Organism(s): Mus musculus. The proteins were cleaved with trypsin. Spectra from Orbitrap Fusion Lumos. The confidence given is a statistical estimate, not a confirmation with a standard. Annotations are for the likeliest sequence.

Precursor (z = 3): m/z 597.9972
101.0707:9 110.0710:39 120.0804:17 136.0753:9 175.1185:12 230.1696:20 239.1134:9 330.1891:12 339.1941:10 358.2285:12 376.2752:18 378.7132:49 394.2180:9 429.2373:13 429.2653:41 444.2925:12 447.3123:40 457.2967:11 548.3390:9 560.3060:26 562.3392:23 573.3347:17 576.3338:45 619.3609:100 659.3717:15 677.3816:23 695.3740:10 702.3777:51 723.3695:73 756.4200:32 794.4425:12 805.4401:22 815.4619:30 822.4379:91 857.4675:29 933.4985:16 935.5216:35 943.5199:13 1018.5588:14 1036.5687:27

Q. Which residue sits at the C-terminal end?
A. K = lysine.

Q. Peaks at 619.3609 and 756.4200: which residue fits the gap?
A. The residue mass of histidine (H) is 137.0589, which matches the gap of 137.0591.

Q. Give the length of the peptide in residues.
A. Number of residues: 12.

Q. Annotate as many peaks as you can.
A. {"376.2752": "y1 +K[+229.1629]", "447.3123": "y2 +A", "562.3392": "y3 +D", "619.3609": "y4 +G", "756.4200": "y5 +H", "378.7132": "y5²⁺", "857.4675": "y6 +T", "429.2373": "y6²⁺", "457.2967": "b2 +[+229.1629]-NI", "560.3060": "b3 +C", "723.3695": "b4 +Y", "822.4379": "b5 +V", "935.5216": "b6 +I", "1036.5687": "b7 +T", "1018.5588": "b7-H2O", "695.3740": "a4", "794.4425": "a5", "239.1134": "internal-TH", "110.0710": "imm H", "136.0753": "imm Y", "230.1696": "whole tag"}

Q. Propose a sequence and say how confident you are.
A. [+229.1629]-NICYVITHGDAK[+229.1629] (confidence 99%)

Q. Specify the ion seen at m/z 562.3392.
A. Identity of m/z 562.3392: y3 - the last 3 residues (DAK), charge 1+.

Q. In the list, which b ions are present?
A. b2, b3, b4, b5, b6 and b7.